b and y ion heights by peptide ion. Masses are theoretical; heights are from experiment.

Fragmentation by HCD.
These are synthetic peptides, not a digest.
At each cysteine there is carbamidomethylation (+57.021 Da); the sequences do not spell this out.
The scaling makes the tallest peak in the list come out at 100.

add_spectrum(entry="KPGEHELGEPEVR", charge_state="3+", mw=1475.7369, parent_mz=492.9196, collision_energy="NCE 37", ions={
    175.119: (43, "y1"),
    226.155: (9, "b2"),
    250.645: (28, "y4²⁺"),
    274.187: (66, "y2"),
    275.143: (13, "b5²⁺"),
    339.664: (17, "b6²⁺"),
    403.230: (14, "y3"),
    500.283: (100, "y4"),
    533.270: (18, "y9²⁺"),
    549.278: (25, "b5"),
    626.302: (8, "y11²⁺"),
    629.325: (9, "y5"),
    674.828: (23, "y12²⁺"),
    678.321: (20, "b6"),
    686.347: (88, "y6"),
    799.431: (52, "y7"),
    848.426: (5, "b8"),
    928.473: (24, "y8")
})

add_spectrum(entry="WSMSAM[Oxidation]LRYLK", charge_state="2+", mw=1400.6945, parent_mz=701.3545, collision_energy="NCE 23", ions={
    147.113: (68, "y1"),
    260.197: (14, "y2"),
    274.119: (56, "b2"),
    423.260: (16, "y3"),
    564.799: (100, "y9²⁺"),
    571.760: (16, "b9²⁺"),
    608.315: (64, "y10²⁺"),
    628.302: (60, "b10²⁺"),
    839.481: (18, "y6"),
    910.518: (19, "y7"),
    997.550: (85, "y8"),
    1128.590: (50, "y9"),
    1255.596: (57, "b10")
})

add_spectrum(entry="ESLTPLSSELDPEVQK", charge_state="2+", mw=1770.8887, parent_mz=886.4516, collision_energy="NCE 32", ions={
    147.113: (3, "y1"),
    217.082: (14, "b2"),
    275.171: (10, "y2"),
    330.166: (12, "b3"),
    374.240: (10, "y3"),
    431.214: (14, "b4"),
    503.282: (2, "y4"),
    528.266: (1, "b5"),
    600.335: (100, "y5"),
    622.822: (1, "y11²⁺"),
    641.350: (1, "b6"),
    671.348: (19, "y12²⁺"),
    715.362: (11, "y6"),
    721.872: (3, "y13²⁺"),
    728.383: (1, "b7"),
    815.415: (1, "b8"),
    828.446: (8, "y7"),
    944.457: (1, "b9"),
    957.489: (5, "y8"),
    1044.521: (11, "y9"),
    1057.541: (1, "b10"),
    1131.553: (22, "y10"),
    1172.568: (1, "b11"),
    1244.637: (5, "y11"),
    1341.690: (41, "y12"),
    1442.737: (3, "y13"),
    1555.821: (1, "y14")
})

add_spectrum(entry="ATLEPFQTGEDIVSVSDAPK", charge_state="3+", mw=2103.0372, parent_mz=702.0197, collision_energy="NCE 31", ions={
    147.113: (5, "y1"),
    173.092: (21, "b2"),
    244.166: (54, "y2"),
    286.176: (4, "b3"),
    315.203: (19, "y3"),
    352.185: (2, "y7²⁺"),
    401.719: (2, "y8²⁺"),
    415.219: (11, "b4"),
    430.230: (7, "y4"),
    517.262: (33, "y5"),
    616.330: (22, "y6"),
    659.330: (2, "y13²⁺"),
    659.340: (2, "b6"),
    703.362: (100, "y7"),
    787.398: (1, "b7"),
    802.430: (55, "y8"),
    915.515: (8, "y9"),
    1030.542: (9, "y10"),
    1159.584: (2, "y11"),
    1189.537: (2, "b11"),
    1216.606: (3, "y12")
})

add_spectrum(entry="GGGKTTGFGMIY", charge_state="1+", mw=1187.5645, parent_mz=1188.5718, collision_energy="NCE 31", ions={
    172.072: (4, "b3"),
    182.081: (3, "y1"),
    295.165: (14, "y2"),
    300.167: (61, "b4"),
    401.214: (71, "b5"),
    426.206: (2, "y3"),
    483.227: (4, "y4"),
    502.262: (71, "b6"),
    559.283: (43, "b7"),
    687.317: (5, "y6"),
    706.352: (82, "b8"),
    763.373: (37, "b9"),
    788.365: (9, "y7"),
    889.412: (5, "y8"),
    894.414: (100, "b10"),
    1007.498: (77, "b11"),
    1017.507: (9, "y9"),
    1074.529: (8, "y10")
})

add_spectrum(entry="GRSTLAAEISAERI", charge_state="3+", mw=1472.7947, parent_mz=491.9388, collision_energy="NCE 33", ions={
    132.102: (6, "y1"),
    214.130: (1, "b2"),
    288.161: (2, "y5²⁺"),
    288.203: (5, "y2"),
    293.669: (2, "b6²⁺"),
    329.188: (4, "b7²⁺"),
    344.703: (2, "y6²⁺"),
    393.709: (2, "b8²⁺"),
    402.210: (3, "b4"),
    417.246: (12, "y3"),
    488.283: (26, "y4"),
    493.767: (1, "b10²⁺"),
    515.294: (12, "b5"),
    575.315: (100, "y5"),
    586.331: (29, "b6"),
    587.327: (6, "y11²⁺"),
    657.368: (31, "b7"),
    688.399: (28, "y6"),
    786.410: (66, "b8"),
    817.441: (11, "y7"),
    888.479: (4, "y8"),
    899.495: (2, "b9")
})

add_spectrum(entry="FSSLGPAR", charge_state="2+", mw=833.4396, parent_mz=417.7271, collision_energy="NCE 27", ions={
    175.119: (8, "y1"),
    200.619: (1, "y4²⁺"),
    235.108: (21, "b2"),
    257.161: (2, "y5²⁺"),
    300.677: (1, "y6²⁺"),
    322.140: (5, "b3"),
    343.209: (19, "y3"),
    400.230: (85, "y4"),
    435.224: (1, "b4"),
    513.314: (42, "y5"),
    600.346: (100, "y6"),
    660.335: (1, "b7"),
    687.378: (62, "y7")
})

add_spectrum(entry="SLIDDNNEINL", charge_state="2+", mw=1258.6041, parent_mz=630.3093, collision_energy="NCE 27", ions={
    132.102: (49, "y1"),
    201.123: (57, "b2"),
    246.145: (100, "y2"),
    314.207: (30, "b3"),
    359.229: (18, "y3"),
    901.390: (56, "b8"),
    1014.474: (25, "b9"),
    1059.495: (20, "y9")
})

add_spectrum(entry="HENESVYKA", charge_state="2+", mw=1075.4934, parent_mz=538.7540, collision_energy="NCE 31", ions={
    218.150: (81, "y2"),
    267.109: (52, "b2"),
    381.152: (10, "b3"),
    381.213: (29, "y3"),
    480.282: (6, "y4"),
    510.194: (37, "b4"),
    567.314: (6, "y5"),
    597.226: (44, "b5"),
    696.295: (100, "b6"),
    810.399: (17, "y7"),
    859.358: (73, "b7"),
    939.442: (25, "y8")
})

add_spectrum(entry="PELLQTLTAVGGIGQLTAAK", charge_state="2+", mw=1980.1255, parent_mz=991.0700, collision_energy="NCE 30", ions={
    147.113: (10, "y1"),
    218.150: (8, "y2"),
    227.103: (49, "b2"),
    289.187: (13, "y3"),
    340.187: (90, "b3"),
    390.235: (22, "y4"),
    453.271: (35, "b4"),
    503.319: (12, "y5"),
    581.329: (35, "b5"),
    631.377: (8, "y6"),
    682.377: (20, "b6"),
    688.399: (31, "y7"),
    795.461: (17, "b7"),
    858.504: (20, "y9"),
    896.509: (8, "b8"),
    915.526: (100, "y10"),
    967.546: (10, "b9"),
    1014.594: (52, "y11"),
    1066.614: (10, "b10"),
    1085.631: (50, "y12"),
    1186.679: (73, "y13"),
    1299.763: (35, "y14"),
    1400.811: (47, "y15"),
    1528.869: (28, "y16"),
    1641.953: (8, "y17")
})

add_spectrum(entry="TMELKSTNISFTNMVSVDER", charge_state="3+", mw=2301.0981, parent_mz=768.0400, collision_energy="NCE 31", ions={
    175.119: (28, "y1"),
    233.095: (17, "b2"),
    304.162: (64, "y2"),
    362.138: (14, "b3"),
    419.188: (11, "y3"),
    475.222: (12, "b4"),
    475.224: (12, "y8²⁺"),
    518.257: (13, "y4"),
    605.289: (80, "y5"),
    677.340: (19, "b12²⁺"),
    690.349: (13, "b6"),
    704.357: (100, "y6"),
    835.398: (19, "y7"),
    905.440: (19, "b8"),
    949.441: (42, "y8"),
    1018.524: (17, "b9"),
    1050.488: (28, "y9"),
    1105.556: (12, "b10"),
    1284.589: (10, "y11")
})

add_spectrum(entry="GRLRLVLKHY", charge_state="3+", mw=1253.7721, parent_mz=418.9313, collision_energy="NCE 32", ions={
    182.081: (33, "y1"),
    214.130: (5, "b2"),
    242.161: (13, "b4²⁺"),
    298.703: (2, "b5²⁺"),
    319.140: (18, "y2"),
    348.237: (5, "b6²⁺"),
    404.779: (8, "b7²⁺"),
    447.235: (3, "y3"),
    468.827: (100, "b8²⁺"),
    521.332: (2, "y8²⁺"),
    537.356: (4, "b9²⁺"),
    808.552: (9, "b7"),
    936.647: (7, "b8")
})

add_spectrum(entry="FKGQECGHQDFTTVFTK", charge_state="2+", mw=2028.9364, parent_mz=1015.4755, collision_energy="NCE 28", ions={
    147.113: (6, "y1"),
    248.160: (32, "y2"),
    276.171: (9, "b2"),
    395.229: (65, "y3"),
    494.297: (9, "y4"),
    595.345: (9, "y5"),
    696.393: (10, "y6"),
    818.365: (29, "b14²⁺"),
    843.461: (10, "y7"),
    877.894: (100, "y15²⁺"),
    891.899: (40, "b15²⁺"),
    941.941: (34, "y16²⁺"),
    942.423: (63, "b16²⁺"),
    944.404: (14, "b8"),
    1086.547: (10, "y9"),
    1187.490: (12, "b10"),
    1440.658: (12, "y12")
})